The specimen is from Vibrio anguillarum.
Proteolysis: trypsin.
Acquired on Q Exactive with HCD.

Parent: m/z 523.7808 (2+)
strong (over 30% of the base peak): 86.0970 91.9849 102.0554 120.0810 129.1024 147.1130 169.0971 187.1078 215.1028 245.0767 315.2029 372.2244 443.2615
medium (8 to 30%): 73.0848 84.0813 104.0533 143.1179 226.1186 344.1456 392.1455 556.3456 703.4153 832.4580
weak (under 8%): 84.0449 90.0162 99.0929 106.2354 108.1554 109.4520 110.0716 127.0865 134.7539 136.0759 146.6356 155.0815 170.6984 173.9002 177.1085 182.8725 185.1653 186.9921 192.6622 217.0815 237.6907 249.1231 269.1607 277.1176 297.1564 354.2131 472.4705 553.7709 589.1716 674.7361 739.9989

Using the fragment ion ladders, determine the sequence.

The 2+ precursor at m/z 523.7808 corresponds to a neutral mass of 1045.547 Da.

y series, read from the C-terminus, beginning at water plus a proton (19.018):
y1 147.1130: +128.0952 = K
y3 315.2029: +168.0899 = a gap that fits A + P (order open)
y4 372.2244: +57.0215 = G
y5 443.2615: +71.0371 = A
y6 556.3456: +113.0841 = L/I
y7 703.4153: +147.0697 = F
y8 832.4580: +129.0427 = E
Step from the final y ion to the whole peptide (MH+): 214.10 = a gap that fits D + V (order open)

Reading from the N-terminal end, the b series starts at a proton (1.007):
b2 215.1028: +214.0955 = a gap that fits D + V (order open)
b3 344.1456: +129.0428 = E

The steps fix [214.0955]EFLAG[168.0899]K, where a mass stands for residues that they leave open. Leu and Ile weigh the same, so both are written L.

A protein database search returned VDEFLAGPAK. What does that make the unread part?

The gap of 214.0955 is VD, calculated 214.095.
The gap of 168.0899 is PA, calculated 168.090.
Total: 1045.544 Da calculated, 1045.547 Da from the precursor.

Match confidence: 99%
Peak annotations: 84.0449 [imm(E-H2O)], 84.0813 [imm(K-NH3)], 86.0970 [imm(L/I)], 102.0554 [imm(E)], 120.0810 [imm(F)], 127.0865 [GP-CO internal], 129.1024 [y1-H2O], 147.1130 [y1], 155.0815 [GP internal], 169.0971 [PA internal], 187.1078 [a2], 215.1028 [b2], 217.0815 [DE-CO internal], 226.1186 [AGP internal], 245.0767 [DE internal], 249.1231 [EF-CO internal], 277.1176 [EF internal], 297.1564 [AGPA internal], 315.2029 [y3], 344.1456 [b3], 354.2131 [y4-H2O], 372.2244 [y4], 392.1455 [DEF internal], 443.2615 [y5], 556.3456 [y6], 703.4153 [y7], 832.4580 [y8]